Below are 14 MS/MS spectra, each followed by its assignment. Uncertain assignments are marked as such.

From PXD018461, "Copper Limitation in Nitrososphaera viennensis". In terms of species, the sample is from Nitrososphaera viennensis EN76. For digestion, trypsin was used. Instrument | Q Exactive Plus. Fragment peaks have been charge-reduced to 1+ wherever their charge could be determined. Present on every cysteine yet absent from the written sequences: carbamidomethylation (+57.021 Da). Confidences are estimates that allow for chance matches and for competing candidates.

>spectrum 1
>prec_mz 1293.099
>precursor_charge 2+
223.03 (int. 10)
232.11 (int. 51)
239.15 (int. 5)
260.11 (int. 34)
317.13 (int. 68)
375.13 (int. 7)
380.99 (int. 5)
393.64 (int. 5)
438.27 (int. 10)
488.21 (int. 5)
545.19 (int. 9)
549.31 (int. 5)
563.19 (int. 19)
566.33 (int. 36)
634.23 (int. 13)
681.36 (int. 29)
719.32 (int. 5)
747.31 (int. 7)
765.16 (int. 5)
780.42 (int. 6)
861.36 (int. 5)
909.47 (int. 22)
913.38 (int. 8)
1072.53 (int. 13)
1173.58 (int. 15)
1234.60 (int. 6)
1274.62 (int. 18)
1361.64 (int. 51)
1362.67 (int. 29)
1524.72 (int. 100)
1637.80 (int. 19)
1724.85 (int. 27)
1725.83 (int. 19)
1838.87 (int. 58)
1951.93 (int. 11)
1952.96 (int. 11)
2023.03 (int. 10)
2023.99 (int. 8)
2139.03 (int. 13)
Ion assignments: 438.27 y_3 +KYK, 566.33 y_4 +Q, 681.36 y_5 +D, 780.42 y_6 +V, 909.47 y_7 +E, 1072.53 y_8 +Y, 1173.58 y_9 +T, 1274.62 y_10 +T, 1361.64 y_11 +S, 1524.72 y_12 +Y, 1637.80 y_13 +L, 1724.85 y_14 +S, 1838.87 y_15 +N, 1951.93 y_16 +L, 2023.03 y_17 +A, 260.11 b_2 +CV, 317.13 b_3 +G, 563.19 b_5 +MD, 634.23 b_6 +A, 747.31 b_7 +L, 861.36 b_8 +N, 549.31 y_4-NH3, 545.19 b_5-H2O, 232.11 a_2, 719.32 a_7, 375.13 internal GMDA
Sequence: CVGMDALNSLYSTTYEVDQKYK
Assignment confidence: 0.99

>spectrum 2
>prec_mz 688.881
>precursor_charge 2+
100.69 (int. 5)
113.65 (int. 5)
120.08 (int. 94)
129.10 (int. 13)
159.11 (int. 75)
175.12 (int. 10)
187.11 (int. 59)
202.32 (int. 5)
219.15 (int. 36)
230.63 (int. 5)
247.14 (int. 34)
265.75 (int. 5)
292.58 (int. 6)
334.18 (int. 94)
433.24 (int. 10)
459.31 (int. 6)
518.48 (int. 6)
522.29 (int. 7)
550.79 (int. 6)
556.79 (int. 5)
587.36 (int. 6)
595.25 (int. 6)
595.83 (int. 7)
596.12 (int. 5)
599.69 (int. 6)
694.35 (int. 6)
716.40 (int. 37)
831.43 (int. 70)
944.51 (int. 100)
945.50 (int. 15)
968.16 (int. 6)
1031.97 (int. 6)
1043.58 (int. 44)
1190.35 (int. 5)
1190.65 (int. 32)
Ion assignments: 175.12 y_1 +R, 459.31 y_4 +GKV, 587.36 y_5 +Q, 716.40 y_6 +E, 831.43 y_7 +D, 944.51 y_8 +L, 1043.58 y_9 +V, 522.29 y_9++, 1190.65 y_10 +F, 595.83 y_10++, 187.11 b_2 +SV, 334.18 b_3 +F, 433.24 b_4 +V, 159.11 a_2, 219.15 internal VF-CO, 247.14 internal VF, 120.08 imm. F
Sequence: SVFVLDEQGKVR
Assignment confidence: 0.99

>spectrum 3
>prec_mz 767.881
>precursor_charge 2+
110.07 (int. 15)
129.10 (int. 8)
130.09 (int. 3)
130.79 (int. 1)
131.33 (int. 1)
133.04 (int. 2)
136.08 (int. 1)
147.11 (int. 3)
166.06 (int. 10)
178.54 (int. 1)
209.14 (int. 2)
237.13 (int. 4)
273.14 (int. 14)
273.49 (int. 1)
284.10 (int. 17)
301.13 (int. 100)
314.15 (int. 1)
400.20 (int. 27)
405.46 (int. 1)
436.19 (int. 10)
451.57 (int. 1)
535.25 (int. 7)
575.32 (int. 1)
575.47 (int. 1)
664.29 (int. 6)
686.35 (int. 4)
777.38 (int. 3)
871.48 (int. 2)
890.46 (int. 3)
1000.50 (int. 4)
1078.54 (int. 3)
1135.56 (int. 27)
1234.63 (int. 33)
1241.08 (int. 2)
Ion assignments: 147.11 y_1 +K, 436.19 y_3 +CE, 535.25 y_4 +V, 664.29 y_5 +E, 777.38 y_6 +L, 890.46 y_7 +L, 1078.54 y_9 +ST, 1135.56 y_10 +G, 1234.63 y_11 +V, 686.35 y_12++ +H, 301.13 b_2 +YH, 400.20 b_3 +V, 871.48 b_8, 1000.50 b_9 +E, 129.10 y_1-H2O, 130.09 y_1-NH3, 314.15 b_6-H2O++, 273.14 a_2, 209.14 internal HV-CO, 237.13 internal HV, 110.07 imm. H, 133.04 imm. C(cam), 136.08 imm. Y
Sequence: YHVGSTLLEVCEK
Assignment confidence: 0.99

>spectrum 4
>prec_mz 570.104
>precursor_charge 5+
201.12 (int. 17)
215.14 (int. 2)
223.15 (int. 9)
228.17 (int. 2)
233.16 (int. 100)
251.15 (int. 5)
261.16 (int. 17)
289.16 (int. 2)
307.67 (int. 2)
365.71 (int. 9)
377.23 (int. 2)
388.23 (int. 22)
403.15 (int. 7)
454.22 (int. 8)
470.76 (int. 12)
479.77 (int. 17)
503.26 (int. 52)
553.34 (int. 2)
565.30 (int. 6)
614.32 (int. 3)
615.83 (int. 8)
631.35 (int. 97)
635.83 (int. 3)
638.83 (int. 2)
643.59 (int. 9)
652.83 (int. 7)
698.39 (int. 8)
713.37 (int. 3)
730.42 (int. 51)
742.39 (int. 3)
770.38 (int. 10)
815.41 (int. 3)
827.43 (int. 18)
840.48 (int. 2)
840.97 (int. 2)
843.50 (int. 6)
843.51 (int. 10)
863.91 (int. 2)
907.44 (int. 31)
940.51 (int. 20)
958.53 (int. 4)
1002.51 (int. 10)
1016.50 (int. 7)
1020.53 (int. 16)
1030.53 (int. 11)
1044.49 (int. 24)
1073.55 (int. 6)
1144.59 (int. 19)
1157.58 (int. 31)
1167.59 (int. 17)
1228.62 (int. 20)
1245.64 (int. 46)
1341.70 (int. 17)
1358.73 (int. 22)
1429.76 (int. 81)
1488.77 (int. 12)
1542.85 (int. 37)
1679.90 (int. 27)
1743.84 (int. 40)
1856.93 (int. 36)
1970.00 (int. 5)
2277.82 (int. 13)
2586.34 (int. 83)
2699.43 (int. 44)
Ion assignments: 289.16 y_2 +NR, 388.23 y_3 +V, 503.26 y_4 +D, 631.35 y_5 +K, 730.42 y_6 +V, 365.71 y_6++, 843.51 y_7 +I, 958.53 y_8 +D, 479.77 y_8++, 1073.55 y_9 +D, 1144.59 y_10 +A, 1245.64 y_11 +T, 1358.73 y_12 +I, 1429.76 y_13 +A, 1542.85 y_14 +I, 1679.90 y_15 +H, 2586.34 y_23, 2699.43 y_24 +L, 261.16 b_2 +FL, 1030.53 b_9, 1167.59 b_10 +H, 652.83 b_11++ +H, 1488.77 b_13 +IA, 614.32 y_5-NH3, 307.67 y_5-NH3++, 940.51 y_8-H2O, 470.76 y_8-H2O++, 1228.62 y_11-NH3, 1341.70 y_12-NH3, 713.37 b_6-H2O, 233.16 a_2, 215.14 internal IT, 223.15 internal IH-CO, 228.17 internal VK, 251.15 internal IH, 403.15 internal TADD
Sequence: FLQERGEGIHHIAITADDIVKDVNR
Assignment confidence: 0.99

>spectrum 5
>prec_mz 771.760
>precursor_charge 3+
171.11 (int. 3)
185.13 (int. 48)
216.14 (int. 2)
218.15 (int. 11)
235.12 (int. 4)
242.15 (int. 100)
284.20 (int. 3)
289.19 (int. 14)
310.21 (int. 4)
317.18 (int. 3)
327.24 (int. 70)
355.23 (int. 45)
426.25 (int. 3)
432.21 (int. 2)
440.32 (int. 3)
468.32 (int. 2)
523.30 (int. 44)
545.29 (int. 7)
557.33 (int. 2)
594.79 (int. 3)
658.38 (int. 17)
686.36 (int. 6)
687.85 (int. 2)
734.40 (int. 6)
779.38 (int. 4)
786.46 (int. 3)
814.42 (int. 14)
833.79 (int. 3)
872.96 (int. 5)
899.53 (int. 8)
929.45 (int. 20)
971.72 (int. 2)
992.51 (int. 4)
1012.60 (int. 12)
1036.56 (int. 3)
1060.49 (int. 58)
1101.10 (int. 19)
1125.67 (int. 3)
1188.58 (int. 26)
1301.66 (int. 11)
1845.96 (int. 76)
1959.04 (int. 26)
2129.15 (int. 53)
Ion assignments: 218.15 y_2 +AK, 289.19 y_3 +A, 426.25 y_4 +H, 523.30 y_5 +P, 686.36 y_6 +Y, 814.42 y_7 +Q, 929.45 y_8 +D, 1060.49 y_9 +M, 1188.58 y_10 +K, 594.79 y_10++, 1301.66 y_11 +L, 872.96 y_15++, 1845.96 y_16 +T, 1959.04 y_17 +I, 1036.56 y_18++ +L, 2129.15 y_19 +G, 185.13 b_2 +IA, 242.15 b_3 +G, 355.23 b_4 +L, 468.32 b_5 +I, 899.53 b_9, 1012.60 b_10 +I, 1125.67 b_11 +L, 327.24 a_4, 440.32 a_5, 171.11 internal GL, 216.14 internal SK, 235.12 internal PH, 284.20 internal GLI, 317.18 internal TSK, 432.21 internal TSKD
Sequence: IAGLITSKDILKMDQYPHAAK
Assignment confidence: 0.99

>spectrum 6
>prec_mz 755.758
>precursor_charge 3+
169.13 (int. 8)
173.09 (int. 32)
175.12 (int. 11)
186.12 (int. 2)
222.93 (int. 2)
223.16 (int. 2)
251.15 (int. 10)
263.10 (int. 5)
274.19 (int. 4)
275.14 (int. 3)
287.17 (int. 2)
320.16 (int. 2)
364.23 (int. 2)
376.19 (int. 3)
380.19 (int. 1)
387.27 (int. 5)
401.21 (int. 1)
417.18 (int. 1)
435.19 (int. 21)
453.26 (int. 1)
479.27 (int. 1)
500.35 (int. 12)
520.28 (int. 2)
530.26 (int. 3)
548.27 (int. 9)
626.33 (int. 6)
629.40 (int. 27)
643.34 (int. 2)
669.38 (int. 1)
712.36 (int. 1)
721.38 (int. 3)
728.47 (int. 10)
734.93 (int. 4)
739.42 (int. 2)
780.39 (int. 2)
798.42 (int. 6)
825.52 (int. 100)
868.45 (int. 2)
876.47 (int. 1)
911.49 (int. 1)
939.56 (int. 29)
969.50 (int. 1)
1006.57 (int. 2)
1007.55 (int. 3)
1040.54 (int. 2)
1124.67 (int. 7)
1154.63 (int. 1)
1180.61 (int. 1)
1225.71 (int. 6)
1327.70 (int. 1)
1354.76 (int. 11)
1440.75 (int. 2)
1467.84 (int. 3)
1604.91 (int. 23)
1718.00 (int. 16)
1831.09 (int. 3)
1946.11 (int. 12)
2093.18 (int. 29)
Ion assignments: 175.12 y_1 +R, 274.19 y_2 +V, 387.27 y_3 +L, 500.35 y_4 +L, 629.40 y_5 +E, 728.47 y_6 +V, 825.52 y_7 +P, 939.56 y_8 +N, 1124.67 y_10 +GK, 1225.71 y_11 +T, 1354.76 y_12 +E, 1467.84 y_13 +L, 1604.91 y_14 +H, 1718.00 y_15 +I, 1831.09 y_16 +I, 1946.11 y_17 +D, 2093.18 y_18 +F, 173.09 b_2 +TA, 320.16 b_3 +F, 435.19 b_4 +D, 548.27 b_5 +I, 798.42 b_7 +IH, 911.49 b_8 +L, 1040.54 b_9 +E, 1440.75 b_13, 669.38 y_12-NH3++, 417.18 b_4-H2O, 530.26 b_5-H2O, 643.34 b_6-H2O, 780.39 b_7-H2O, 1180.61 b_11-H2O, 712.36 b_13-NH3++, 186.12 internal GK, 223.16 internal IH-CO, 251.15 internal IH, 263.10 internal FD, 287.17 internal TGK, 364.23 internal IIH, 376.19 internal FDI, 380.19 internal HLE, 401.21 internal TGKN, 479.27 internal DIIH
Sequence: TAFDIIHLETGKNPVELLVR
Assignment confidence: 0.99

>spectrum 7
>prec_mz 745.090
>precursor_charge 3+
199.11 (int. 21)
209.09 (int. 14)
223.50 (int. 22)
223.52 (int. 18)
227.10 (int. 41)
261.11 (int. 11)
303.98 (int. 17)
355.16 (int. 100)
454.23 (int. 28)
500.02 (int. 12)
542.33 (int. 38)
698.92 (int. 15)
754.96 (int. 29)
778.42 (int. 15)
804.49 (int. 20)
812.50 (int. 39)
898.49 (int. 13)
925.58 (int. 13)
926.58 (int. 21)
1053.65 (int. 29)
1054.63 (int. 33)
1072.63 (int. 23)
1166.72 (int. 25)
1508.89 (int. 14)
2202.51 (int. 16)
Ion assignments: 542.33 y_6, 812.50 y_9 +AAK, 925.58 y_10 +L, 1053.65 y_12 +GA, 1166.72 y_13 +I, 754.96 y_17++, 804.49 y_18++ +V, 355.16 internal PEQ, 454.23 internal PEQV
Sequence: AAEPEQVLASAIGALAAKGPLAGK
Assignment confidence: 0.90

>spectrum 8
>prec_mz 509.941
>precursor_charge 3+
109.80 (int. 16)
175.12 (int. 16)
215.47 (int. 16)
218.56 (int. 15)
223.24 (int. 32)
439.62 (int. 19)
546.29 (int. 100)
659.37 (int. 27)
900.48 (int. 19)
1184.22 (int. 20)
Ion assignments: 175.12 y_1 +R, 546.29 y_4 +EEL, 659.37 y_5 +I
Sequence: MEDVIPALIEELR
Assignment confidence: 0.90

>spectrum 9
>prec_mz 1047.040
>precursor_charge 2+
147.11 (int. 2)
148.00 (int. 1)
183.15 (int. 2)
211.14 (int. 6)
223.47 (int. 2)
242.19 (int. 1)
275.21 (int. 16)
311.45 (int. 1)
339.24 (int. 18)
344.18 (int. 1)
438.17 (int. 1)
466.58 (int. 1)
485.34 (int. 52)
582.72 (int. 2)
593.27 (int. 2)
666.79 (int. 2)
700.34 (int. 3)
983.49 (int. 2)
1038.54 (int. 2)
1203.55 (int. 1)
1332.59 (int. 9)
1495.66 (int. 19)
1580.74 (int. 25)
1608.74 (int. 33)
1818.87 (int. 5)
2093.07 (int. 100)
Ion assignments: 147.11 y_1 +K, 275.21 y_2 +K, 485.34 y_4 +PL, 700.34 b_5, 1203.55 b_9, 1332.59 b_10 +E, 666.79 b_10++, 1495.66 b_11 +Y, 1608.74 b_12 +I, 1818.87 b_14 +PL, 593.27 b_9-H2O++, 1580.74 a_12, 1038.54 precursor-NH3++, 2093.07 precursor, 183.15 internal IP-CO, 211.14 internal IP, 242.19 internal LK, 339.24 internal PLK
Sequence: RLEWDCETIEYIPLKK
Assignment confidence: 0.90

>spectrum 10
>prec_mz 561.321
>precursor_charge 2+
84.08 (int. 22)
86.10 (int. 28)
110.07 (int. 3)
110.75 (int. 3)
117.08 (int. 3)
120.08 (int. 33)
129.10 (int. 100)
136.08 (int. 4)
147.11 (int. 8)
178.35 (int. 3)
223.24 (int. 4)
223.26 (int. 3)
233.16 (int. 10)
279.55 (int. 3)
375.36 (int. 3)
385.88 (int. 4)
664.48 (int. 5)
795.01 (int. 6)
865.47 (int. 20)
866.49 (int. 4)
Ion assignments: 147.11 y_1 +K, 865.47 y_7, 129.10 y_1-H2O, 84.08 imm. K-NH3, 120.08 imm. F
Sequence: GAKPFVVEFK
Assignment confidence: 0.60

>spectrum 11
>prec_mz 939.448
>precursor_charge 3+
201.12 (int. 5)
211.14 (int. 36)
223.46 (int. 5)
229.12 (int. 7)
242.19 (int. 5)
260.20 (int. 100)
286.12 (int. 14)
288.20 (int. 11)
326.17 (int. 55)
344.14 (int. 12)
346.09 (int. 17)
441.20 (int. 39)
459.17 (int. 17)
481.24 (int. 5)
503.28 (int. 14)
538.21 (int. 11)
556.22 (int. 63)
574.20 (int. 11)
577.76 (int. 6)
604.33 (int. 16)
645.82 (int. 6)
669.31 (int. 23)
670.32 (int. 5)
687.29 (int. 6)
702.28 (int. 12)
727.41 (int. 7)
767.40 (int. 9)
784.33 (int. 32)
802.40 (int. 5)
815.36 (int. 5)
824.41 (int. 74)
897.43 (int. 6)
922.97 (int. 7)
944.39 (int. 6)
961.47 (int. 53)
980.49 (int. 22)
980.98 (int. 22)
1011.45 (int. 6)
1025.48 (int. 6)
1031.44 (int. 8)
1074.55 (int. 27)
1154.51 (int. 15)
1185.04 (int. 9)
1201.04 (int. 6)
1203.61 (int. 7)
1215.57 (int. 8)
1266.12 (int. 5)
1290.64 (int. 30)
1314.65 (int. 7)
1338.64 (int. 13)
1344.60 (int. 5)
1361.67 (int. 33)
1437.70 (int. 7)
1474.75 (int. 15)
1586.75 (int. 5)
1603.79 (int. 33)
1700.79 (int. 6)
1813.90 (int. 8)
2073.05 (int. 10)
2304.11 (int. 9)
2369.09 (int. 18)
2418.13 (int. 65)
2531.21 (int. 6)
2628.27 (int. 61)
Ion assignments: 260.20 y_2 +IK, 503.28 y_5 +GAD, 604.33 y_6 +T, 767.40 y_7 +Y, 824.41 y_8 +G, 961.47 y_9 +H, 481.24 y_9++, 1074.55 y_10 +L, 1203.61 y_11 +E, 1290.64 y_12 +S, 645.82 y_12++, 1361.67 y_13 +A, 1474.75 y_14 +L, 1603.79 y_15 +E, 802.40 y_15++, 922.97 y_17++ +LQ, 980.49 y_18++ +D, 2073.05 y_19 +I, 2418.13 y_22 +DDD, 2531.21 y_23 +L, 1266.12 y_23++, 2628.27 y_24 +P, 1314.65 y_24++, 286.12 b_3 +GMP, 1025.48 b_19++, 242.19 y_2-H2O, 1586.75 y_15-NH3, 1201.04 y_22-NH3++, 201.12 internal LD-CO, 211.14 internal PL, 229.12 internal LD, 326.17 internal PLD, 344.14 internal LDD, 346.09 internal DDD, 441.20 internal PLDD, 459.17 internal LDDD, 556.22 internal PLDDD, 669.31 internal PLDDDI
Sequence: GMPLDDDIDLQELASELHGYTGADIK
Assignment confidence: 0.99

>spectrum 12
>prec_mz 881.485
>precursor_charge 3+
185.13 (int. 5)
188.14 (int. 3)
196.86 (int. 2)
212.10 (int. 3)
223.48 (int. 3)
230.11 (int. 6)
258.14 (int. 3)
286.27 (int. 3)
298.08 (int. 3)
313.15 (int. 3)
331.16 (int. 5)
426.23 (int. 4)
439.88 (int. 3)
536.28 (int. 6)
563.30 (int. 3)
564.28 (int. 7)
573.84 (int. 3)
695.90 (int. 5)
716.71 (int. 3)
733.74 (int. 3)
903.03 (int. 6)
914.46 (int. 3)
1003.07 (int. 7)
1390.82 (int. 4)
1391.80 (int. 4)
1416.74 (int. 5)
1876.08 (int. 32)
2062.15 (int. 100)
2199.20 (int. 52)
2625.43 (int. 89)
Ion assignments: 573.84 y_11++, 1390.82 y_13 +PF, 695.90 y_13++, 903.03 y_17++, 1876.08 y_18 +A, 1003.07 y_19++ +E, 2062.15 y_20 +G, 2199.20 y_21 +H, 230.11 b_2 +QT, 331.16 b_3 +T, 212.10 b_2-H2O, 313.15 b_3-H2O, 426.23 b_4-H2O, 563.30 b_5-H2O, 564.28 b_5-NH3, 185.13 internal AL
Sequence: QTTIHGEASTLLPFIYAALAAAARR
Assignment confidence: 0.90

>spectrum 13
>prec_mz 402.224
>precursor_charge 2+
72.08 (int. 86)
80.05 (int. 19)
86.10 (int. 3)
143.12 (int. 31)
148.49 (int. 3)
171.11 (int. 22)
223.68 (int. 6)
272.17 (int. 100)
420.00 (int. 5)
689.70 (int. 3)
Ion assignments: 272.17 y_2 +PR, 171.11 b_2 +VA, 143.12 a_2, 72.08 imm. V
Sequence: VAVFDPR
Assignment confidence: 0.85

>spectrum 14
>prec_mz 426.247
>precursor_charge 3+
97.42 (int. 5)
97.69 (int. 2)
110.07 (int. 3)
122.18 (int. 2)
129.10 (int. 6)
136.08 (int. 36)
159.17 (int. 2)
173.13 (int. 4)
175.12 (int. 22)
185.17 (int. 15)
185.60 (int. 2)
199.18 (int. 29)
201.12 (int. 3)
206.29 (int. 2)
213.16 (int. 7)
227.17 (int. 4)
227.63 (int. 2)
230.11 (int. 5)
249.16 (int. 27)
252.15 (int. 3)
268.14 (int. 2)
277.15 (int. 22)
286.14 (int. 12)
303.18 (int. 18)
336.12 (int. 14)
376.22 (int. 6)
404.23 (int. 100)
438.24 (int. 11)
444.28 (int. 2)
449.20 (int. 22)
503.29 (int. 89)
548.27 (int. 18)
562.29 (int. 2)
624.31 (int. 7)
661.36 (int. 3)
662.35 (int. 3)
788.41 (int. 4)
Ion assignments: 175.12 y_1 +R, 303.18 y_2 +Q, 404.23 y_3 +T, 503.29 y_4 +V, 252.15 y_4++, 277.15 b_2 +YL, 376.22 b_3 +V, 249.16 a_2, 173.13 internal VT-CO, 185.17 internal LV-CO, 201.12 internal VT, 213.16 internal LV, 230.11 internal TQ, 286.14 internal IDG, 136.08 imm. Y
Sequence: YLVIDGIVTQR
Assignment confidence: 0.99